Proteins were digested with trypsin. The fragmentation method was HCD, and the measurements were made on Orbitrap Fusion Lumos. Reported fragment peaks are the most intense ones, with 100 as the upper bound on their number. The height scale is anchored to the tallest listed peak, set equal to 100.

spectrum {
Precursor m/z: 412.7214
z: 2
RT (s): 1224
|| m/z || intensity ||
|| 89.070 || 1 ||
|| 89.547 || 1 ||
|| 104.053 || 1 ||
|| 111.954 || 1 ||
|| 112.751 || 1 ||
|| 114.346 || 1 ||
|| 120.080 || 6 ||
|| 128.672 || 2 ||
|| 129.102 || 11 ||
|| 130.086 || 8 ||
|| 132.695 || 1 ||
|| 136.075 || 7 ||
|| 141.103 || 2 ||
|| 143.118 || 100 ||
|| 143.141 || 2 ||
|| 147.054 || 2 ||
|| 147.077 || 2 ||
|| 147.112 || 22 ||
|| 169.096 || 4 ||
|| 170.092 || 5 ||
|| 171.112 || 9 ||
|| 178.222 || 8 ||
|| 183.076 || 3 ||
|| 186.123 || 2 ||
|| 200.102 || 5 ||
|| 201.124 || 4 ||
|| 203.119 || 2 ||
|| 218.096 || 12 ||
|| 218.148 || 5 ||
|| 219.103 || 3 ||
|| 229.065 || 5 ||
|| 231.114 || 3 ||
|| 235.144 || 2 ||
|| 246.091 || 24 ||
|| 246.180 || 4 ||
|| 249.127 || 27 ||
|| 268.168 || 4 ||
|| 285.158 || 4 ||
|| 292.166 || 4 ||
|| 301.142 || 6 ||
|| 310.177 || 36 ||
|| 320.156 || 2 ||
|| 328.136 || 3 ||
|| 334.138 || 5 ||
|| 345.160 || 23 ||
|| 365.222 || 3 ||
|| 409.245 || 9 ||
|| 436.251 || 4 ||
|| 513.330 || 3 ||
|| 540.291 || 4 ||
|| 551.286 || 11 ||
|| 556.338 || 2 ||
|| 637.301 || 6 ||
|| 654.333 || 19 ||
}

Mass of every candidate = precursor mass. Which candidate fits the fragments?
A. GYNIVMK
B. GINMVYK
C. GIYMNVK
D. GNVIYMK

The answer is B. Matched b and y ions by option: 1 for A, 7 for B, 4 for C and 1 for D.

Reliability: near certain
Explained peaks:
* 147.112 = y1
* 310.177 = y2
* 409.245 = y3
* 540.291 = y4
* 654.333 = y5
* 171.112 = b2
* 285.158 = b3
* 129.102 = y1-H2O
* 130.086 = y1-NH3
* 292.166 = y2-H2O
* 637.301 = y5-NH3
* 143.118 = a2
* 218.096 = internal NM-CO
* 246.091 = internal NM
* 345.160 = internal NMV
* 104.053 = M immonium
* 136.075 = Y immonium